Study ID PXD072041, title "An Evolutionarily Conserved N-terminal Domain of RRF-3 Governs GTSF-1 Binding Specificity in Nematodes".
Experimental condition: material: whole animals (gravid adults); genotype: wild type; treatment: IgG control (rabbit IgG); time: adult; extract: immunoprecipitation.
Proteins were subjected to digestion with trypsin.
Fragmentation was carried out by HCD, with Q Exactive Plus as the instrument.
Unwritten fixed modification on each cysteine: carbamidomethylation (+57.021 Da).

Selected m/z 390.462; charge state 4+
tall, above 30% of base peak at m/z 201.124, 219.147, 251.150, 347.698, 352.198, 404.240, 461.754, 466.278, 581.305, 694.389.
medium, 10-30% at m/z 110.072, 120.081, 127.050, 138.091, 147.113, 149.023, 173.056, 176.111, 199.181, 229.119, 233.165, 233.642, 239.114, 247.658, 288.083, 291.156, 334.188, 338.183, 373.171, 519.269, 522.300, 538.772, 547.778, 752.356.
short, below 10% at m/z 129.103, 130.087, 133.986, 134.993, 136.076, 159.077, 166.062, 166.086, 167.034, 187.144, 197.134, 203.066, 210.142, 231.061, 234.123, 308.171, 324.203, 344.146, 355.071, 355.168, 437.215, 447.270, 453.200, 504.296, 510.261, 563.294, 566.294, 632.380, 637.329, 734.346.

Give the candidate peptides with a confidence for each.
LHTLGDDLLDYRK
Est. probability: 99%

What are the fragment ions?
110.072 is immonium H; 129.103 is y1-H2O; 130.087 is y1-NH3; 136.076 is immonium Y; 147.113 is y1; 173.056 is int GD; 201.124 is int DL-CO; 203.066 is int DD-CO; 229.119 is int DL; 231.061 is int DD; 233.642 is y3 2+; 239.114 is int HT; 251.150 is b2; 288.083 is int GDD; 291.156 is y4 2+; 308.171 is y7 3+; 324.203 is a3; 334.188 is b3-H2O; 344.146 is int DDL; 347.698 is y5 2+; 352.198 is b3; 404.240 is y6 2+; 447.270 is b4-H2O; 461.754 is y7 2+; 466.278 is y3; 504.296 is b5-H2O; 510.261 is y8-H2O 2+; 519.269 is y8 2+; 522.300 is b5; 538.772 is y9-H2O 2+; 547.778 is y9 2+; 563.294 is y4-H2O; 581.305 is y4; 637.329 is b6; 694.389 is y5; 734.346 is b7-H2O; 752.356 is b7

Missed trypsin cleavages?
Cleavage did not occur after R12; the total is 1.